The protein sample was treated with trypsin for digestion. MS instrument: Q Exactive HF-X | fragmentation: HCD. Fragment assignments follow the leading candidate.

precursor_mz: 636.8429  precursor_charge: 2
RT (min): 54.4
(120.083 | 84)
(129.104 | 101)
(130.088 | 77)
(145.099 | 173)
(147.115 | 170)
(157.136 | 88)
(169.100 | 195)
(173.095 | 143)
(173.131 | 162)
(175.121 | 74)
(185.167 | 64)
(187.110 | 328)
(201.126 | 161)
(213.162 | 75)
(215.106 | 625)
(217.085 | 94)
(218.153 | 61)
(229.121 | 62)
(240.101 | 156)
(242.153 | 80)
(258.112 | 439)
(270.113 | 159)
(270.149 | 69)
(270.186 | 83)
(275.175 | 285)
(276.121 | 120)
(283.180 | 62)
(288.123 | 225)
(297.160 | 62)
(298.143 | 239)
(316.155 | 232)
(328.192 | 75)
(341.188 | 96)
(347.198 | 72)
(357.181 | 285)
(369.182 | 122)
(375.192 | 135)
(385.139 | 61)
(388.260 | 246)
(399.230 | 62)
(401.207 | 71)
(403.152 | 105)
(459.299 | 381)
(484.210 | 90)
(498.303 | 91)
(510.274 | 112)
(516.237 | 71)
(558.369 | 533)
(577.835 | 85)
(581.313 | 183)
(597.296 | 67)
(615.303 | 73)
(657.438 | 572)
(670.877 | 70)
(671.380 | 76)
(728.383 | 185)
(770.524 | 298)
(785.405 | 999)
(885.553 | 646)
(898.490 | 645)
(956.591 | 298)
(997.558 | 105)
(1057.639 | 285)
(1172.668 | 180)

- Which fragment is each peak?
  175.121 → y1 +R
510.274 → y4 +FTS
581.313 → y5 +A
728.383 → y6 +F
785.405 → y7 +G
898.490 → y8 +L
997.558 → y9 +V
276.121 → b3 +SST
375.192 → b4 +V
258.112 → b3-H2O
357.181 → b4-H2O
347.198 → a4
270.186 → internal VLG
120.083 → Imm-F

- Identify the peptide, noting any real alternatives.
  1. SSTVLGFAFTSR, probability 99%
Another precursor seems to contribute: VDTADLVVALGAK (2+, m/z 636.38): y1 147.115, b2 215.106, y2 218.153, y3 275.175, b3 316.155, y4 388.260, y5 459.299, y6 558.369, b6 615.303, y7 657.438, y8 770.524, y9 885.553, y10 956.591, y11 1057.639, y12 1172.668